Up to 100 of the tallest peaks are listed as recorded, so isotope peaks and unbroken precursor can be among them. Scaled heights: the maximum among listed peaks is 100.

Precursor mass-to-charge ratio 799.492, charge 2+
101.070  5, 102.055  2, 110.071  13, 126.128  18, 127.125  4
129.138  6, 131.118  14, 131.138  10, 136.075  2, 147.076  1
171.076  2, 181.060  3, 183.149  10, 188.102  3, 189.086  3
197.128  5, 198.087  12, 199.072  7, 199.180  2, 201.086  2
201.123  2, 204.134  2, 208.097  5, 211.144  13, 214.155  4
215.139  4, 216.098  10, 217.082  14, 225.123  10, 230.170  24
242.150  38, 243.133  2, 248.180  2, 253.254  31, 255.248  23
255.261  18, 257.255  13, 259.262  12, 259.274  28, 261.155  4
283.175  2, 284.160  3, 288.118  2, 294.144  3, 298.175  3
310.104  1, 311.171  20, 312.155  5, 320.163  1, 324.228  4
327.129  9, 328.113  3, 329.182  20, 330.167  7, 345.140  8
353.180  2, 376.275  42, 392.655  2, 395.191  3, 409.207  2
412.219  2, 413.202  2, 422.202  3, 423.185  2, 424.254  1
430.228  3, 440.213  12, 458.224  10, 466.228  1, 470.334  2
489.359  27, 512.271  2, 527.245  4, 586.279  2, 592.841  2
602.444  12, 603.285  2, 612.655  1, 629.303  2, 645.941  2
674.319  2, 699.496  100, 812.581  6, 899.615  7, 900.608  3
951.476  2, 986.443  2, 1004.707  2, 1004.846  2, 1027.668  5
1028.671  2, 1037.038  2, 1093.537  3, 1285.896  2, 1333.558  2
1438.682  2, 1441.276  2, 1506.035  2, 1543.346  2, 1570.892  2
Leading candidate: IQSEIQSLPLIK[TMT6plex]
Match confidence: confident, 99%
Elemental formula: C70[13C]4H129N16[15N]O21 | Calculated monoisotopic mass: 1596.9653 Da | Explained intensity: 65% | Bond coverage: 10 of 11 | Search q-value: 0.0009 | Protein match: Vitellogenin domain-containing protein (MGAL_10B076141, A0A8B6HLJ4) | Order taken from the database: I1-Q2
Matched peaks:
101.070 imm. Q
102.055 imm. E
126.128 reporter
127.125 reporter
129.138 reporter
131.138 reporter
183.149 int. LP-CO
188.102 int. QS-CO
189.086 int. SE-CO
198.087 int. QS-H2O
199.072 int. SE-H2O
201.123 int. SL
211.144 int. LP
214.155 a2
215.139 int. EI-CO
216.098 int. QS
217.082 int. SE
225.123 b2-NH3
230.170 intact tag
242.150 b2
243.133 int. EI
298.175 int. SLP
311.171 b3-H2O
312.155 b3-NH3
324.228 int. LPL
327.129 int. QSE-H2O
329.182 b3
330.167 int. SEI
345.140 int. QSE
376.275 y1
430.228 a4
440.213 b4-H2O
458.224 b4
489.359 y2
602.444 y3
699.496 y4
812.581 y5
899.615 y6
1027.668 y7
1028.671 y7 M+1

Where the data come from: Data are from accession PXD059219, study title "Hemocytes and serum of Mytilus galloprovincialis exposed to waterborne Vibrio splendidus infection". The sample analysed here came from Mytilus galloprovincialis. Protease: trypsin. Analysis was carried out on LTQ Orbitrap Elite.